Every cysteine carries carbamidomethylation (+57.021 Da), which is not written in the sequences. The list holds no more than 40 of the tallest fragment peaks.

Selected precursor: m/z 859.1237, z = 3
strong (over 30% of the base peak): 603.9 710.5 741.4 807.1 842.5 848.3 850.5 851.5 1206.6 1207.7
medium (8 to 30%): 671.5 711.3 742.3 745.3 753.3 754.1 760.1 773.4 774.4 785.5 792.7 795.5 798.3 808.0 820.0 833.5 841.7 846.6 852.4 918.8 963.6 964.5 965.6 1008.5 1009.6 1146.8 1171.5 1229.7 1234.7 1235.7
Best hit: HFQTNIPGIYGIGDVIPGPMLAHK
Estimated confidence: fairly high
Chemical formula: C119H183N31O31S
Share of listed intensity explained: 40%
Bond coverage: 8 of 23
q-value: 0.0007
Protein match: Dihydrolipoyl dehydrogenase (KP509_15G030200, A0A8T2T6V8)
Location: 351-374
Neutral mass: 2574.349 Da
Residues the ladder does not order: H1-I6, P7-I9, G11-I12, G13-V15, G18-A22, H23-K24
Identified fragments:
mz,ion
753.3,y7
850.5,y8
963.6,y9
1234.7,y12
741.4,b6
1008.5,b9
1171.5,b10
671.5,b12 2+
807.1,b15 2+
1146.8,b22 2+
833.5,y8-NH3
742.3,b6 13C
851.5,y8 13C
1235.7,y12 13C

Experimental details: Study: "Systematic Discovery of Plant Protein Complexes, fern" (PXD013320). The analysed material came from Ceratopteris richardii. Proteins were proteolysed with trypsin. Measured on Orbitrap Fusion. Low-resolution MS/MS; allow 0.5 m/z on fragment masses.